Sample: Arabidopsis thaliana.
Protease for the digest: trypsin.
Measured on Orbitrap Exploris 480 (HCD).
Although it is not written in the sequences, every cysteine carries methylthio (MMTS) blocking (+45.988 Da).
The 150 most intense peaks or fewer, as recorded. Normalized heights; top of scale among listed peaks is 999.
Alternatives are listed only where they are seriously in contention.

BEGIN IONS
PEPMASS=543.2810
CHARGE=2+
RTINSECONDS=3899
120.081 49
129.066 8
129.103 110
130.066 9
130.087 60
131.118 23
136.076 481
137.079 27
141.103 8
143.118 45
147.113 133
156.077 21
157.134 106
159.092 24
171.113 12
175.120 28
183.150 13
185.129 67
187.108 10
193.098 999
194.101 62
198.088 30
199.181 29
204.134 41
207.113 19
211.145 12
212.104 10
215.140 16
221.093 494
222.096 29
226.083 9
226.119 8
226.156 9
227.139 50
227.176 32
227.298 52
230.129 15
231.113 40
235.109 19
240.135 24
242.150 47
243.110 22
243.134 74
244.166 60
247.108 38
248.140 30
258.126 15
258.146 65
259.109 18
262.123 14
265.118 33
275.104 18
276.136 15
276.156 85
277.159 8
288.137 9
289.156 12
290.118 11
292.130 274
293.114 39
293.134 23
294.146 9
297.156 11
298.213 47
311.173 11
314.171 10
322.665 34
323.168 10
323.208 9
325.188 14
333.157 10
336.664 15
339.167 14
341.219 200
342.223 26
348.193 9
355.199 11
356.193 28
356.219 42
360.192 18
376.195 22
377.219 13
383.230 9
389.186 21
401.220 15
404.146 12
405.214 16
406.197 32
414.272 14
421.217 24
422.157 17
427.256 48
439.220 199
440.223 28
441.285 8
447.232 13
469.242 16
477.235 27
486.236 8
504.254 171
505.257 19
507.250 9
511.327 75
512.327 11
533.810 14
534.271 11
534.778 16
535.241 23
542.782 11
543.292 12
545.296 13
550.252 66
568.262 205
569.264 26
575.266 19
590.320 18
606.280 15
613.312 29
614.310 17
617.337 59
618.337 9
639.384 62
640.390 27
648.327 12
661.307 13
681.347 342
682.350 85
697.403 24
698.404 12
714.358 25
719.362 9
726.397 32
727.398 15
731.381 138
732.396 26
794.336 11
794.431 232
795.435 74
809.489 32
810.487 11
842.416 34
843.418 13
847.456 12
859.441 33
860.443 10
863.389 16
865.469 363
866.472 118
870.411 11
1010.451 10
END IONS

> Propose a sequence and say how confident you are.
- GYALIEYEK - 99%

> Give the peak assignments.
{"129.10": "y1-H2O", "130.09": "y1-NH3", "136.08": "Imm-Y", "137.08": "Imm-Y M+1", "147.11": "y1", "157.13": "int AL-CO", "185.13": "int AL", "193.10": "a2", "194.10": "a2 M+1", "199.18": "int LI-CO", "207.11": "int YA-CO", "215.14": "int IE-CO", "221.09": "b2", "222.10": "b2 M+1", "227.18": "int LI", "235.11": "int YA", "243.13": "int IE", "258.15": "y2-H2O", "265.12": "int EY-CO", "275.10": "int EY-H2O", "276.16": "y2", "277.16": "y2 M+1", "292.13": "b3", "293.11": "int EY", "293.13": "b3 M+1", "298.21": "int ALI", "348.19": "int YAL", "356.22": "int LIE", "377.22": "a4", "404.15": "int EYE-H2O", "405.21": "b4", "406.20": "int IEY", "422.16": "int EYE", "427.26": "int ALIE", "439.22": "y3", "440.22": "y3 M+1", "534.27": "parent-H2O 2+", "535.24": "int IEYE", "550.25": "y4-H2O", "568.26": "y4", "569.26": "y4 M+1", "681.35": "y5", "682.35": "y5 M+1", "794.43": "y6", "795.44": "y6 M+1", "847.46": "y7-H2O", "865.47": "y7", "866.47": "y7 M+1"}